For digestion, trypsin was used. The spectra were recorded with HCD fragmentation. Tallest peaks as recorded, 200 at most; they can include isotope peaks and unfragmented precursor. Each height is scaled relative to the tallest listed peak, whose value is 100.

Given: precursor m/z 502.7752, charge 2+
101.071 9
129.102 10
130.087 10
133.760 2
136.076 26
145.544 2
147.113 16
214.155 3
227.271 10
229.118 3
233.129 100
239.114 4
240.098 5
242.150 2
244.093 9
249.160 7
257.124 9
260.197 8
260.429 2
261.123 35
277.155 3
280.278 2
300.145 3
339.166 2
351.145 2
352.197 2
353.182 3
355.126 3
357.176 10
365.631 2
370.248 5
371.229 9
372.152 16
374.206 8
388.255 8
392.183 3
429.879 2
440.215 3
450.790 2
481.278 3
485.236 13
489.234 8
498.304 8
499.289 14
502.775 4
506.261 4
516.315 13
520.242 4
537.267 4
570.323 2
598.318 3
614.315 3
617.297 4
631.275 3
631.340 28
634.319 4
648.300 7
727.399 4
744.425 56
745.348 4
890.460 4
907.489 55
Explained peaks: 147.11 [y1 +K]; 260.20 [y2 +L]; 388.26 [y3 +Q]; 516.32 [y4 +Q]; 631.34 [y5 +D]; 744.43 [y6 +L]; 907.49 [y7 +Y]; 261.12 [b2 +PY]; 374.21 [b3 +L]; 489.23 [b4 +D]; 617.30 [b5 +Q]; 745.35 [b6 +Q]; 129.10 [y1-H2O]; 130.09 [y1-NH3]; 370.25 [y3-H2O]; 371.23 [y3-NH3]; 498.30 [y4-H2O]; 499.29 [y4-NH3]; 614.32 [y5-NH3]; 727.40 [y6-NH3]; 890.46 [y7-NH3]; 233.13 [a2]; 502.78 [p^2]; 214.16 [internal QL-CO]; 229.12 [internal LD]; 242.15 [internal QL]; 244.09 [internal DQ]; 249.16 [internal YL-CO]; 257.12 [internal QQ]; 277.16 [internal YL]; 357.18 [internal LDQ]; 372.15 [internal DQQ]; 392.18 [internal YLD]; 485.24 [internal LDQQ]; 520.24 [internal YLDQ]; 101.07 [immonium Q]; 136.08 [immonium Y]
What it could be: {"PYLDQQLK": 0.50, "PYLDQQIK": 0.50}
Neutral mass: 1003.536 Da